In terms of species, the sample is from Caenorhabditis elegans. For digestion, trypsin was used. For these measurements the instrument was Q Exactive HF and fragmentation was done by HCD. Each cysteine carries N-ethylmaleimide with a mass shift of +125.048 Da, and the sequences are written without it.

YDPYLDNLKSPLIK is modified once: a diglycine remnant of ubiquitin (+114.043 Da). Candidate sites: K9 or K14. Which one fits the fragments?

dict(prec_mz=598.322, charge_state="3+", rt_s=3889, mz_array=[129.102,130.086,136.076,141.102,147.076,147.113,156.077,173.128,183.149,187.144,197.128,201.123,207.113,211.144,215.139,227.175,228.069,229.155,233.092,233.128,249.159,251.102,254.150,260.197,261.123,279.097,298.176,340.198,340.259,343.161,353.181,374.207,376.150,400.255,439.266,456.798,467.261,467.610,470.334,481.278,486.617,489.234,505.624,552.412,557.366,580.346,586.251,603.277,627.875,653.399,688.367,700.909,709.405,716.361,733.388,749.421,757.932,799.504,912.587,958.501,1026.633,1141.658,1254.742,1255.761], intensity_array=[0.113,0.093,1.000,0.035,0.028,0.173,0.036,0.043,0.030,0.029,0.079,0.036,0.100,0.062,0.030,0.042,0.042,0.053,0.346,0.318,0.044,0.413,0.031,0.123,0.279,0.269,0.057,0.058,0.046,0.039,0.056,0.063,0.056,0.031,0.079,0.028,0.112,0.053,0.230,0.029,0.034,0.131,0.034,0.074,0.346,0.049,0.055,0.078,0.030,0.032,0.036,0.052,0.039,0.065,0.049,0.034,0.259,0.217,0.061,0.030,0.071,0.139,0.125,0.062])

When tested against y1 at 147.113, y4 at 470.334 and y5 at 557.366, the placement at K9 holds and the placement at K14 does not. The modified site is K9, giving YDPYLDNLK(+114.04)SPLIK.

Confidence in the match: confident
Peak labels:
y1-H2O: 129.10
y1-NH3: 130.09
imm(Y): 136.08
y1: 147.11
internal PL-CO: 183.15
y3^2: 187.14
internal PL: 211.14
internal LI: 227.18
internal PY-CO: 233.13
a2: 251.10
y2: 260.20
internal PY: 261.12
b2: 279.10
internal SPL: 298.18
internal LDN: 343.16
internal PYL: 374.21
b3: 376.15
y6^2: 400.26
y7^2: 456.80
y4: 470.33
internal DPYL: 489.23
y12^3: 505.62
y5: 557.37
internal PYLDN: 603.28
y10^2: 627.88
y11^2: 709.41
internal PYLDNL: 716.36
y12-NH3^2: 749.42
y12^2: 757.93
y6: 799.50
y7: 912.59
y8: 1026.63
y9: 1141.66
y10: 1254.74